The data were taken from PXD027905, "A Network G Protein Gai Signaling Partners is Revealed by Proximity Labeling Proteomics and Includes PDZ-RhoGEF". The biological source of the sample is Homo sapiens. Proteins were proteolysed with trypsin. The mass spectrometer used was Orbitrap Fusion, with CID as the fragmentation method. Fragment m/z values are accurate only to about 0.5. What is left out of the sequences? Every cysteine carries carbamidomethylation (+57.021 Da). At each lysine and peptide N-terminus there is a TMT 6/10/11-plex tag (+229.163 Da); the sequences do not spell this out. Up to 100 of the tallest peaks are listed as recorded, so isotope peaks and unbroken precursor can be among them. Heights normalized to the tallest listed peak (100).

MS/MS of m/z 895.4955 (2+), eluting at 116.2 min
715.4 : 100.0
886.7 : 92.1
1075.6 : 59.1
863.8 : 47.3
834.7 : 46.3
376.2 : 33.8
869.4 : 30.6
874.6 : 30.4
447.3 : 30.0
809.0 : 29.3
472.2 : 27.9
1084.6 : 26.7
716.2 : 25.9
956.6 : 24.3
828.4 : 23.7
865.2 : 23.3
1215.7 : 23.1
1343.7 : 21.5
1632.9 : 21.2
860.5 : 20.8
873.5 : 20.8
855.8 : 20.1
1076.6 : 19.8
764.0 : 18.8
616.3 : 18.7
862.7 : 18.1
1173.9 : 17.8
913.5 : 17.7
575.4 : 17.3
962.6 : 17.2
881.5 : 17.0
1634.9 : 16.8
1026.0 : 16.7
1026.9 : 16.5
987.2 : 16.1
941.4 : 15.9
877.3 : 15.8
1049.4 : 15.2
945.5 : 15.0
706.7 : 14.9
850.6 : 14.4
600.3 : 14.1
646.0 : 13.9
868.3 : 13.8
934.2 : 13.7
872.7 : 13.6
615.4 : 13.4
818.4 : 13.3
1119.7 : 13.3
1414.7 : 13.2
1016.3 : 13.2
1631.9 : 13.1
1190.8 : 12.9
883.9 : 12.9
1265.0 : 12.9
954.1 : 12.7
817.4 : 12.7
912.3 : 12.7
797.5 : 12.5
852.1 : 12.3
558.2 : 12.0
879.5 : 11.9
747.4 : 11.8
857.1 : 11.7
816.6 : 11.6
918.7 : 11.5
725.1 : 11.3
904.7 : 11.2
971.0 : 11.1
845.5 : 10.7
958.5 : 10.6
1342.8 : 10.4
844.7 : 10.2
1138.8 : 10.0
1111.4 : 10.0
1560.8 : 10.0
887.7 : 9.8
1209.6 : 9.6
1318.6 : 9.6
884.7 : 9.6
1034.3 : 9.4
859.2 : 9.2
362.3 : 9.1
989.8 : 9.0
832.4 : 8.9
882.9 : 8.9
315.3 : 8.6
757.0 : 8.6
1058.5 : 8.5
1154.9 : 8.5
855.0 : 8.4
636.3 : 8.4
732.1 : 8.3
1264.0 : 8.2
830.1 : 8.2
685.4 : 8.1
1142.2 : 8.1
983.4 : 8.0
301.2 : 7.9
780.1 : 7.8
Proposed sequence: LEQDLQQMQAK - 99%
Molecular formula: C71[13C]8H134N18[15N]2O24S
Theoretical neutral mass: 1788.9810 Da
Matched intensity: 38%
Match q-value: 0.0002
Fragment matches: 315.3 (a1) | 376.2 (y1) | 447.3 (y2) | 472.2 (b2) | 575.4 (y3) | 600.3 (b3) | 715.4 (b4) | 716.2 (b4 13C) | 828.4 (b5) | 834.7 (y5) | 886.7 (precursor-H2O²⁺) | 945.5 (y6-NH3) | 956.6 (b6) | 962.6 (y6) | 1075.6 (y7) | 1076.6 (y7 13C) | 1084.6 (b7) | 1190.8 (y8) | 1215.7 (b8) | 1318.6 (y9) | 1343.7 (b9) | 1414.7 (b10)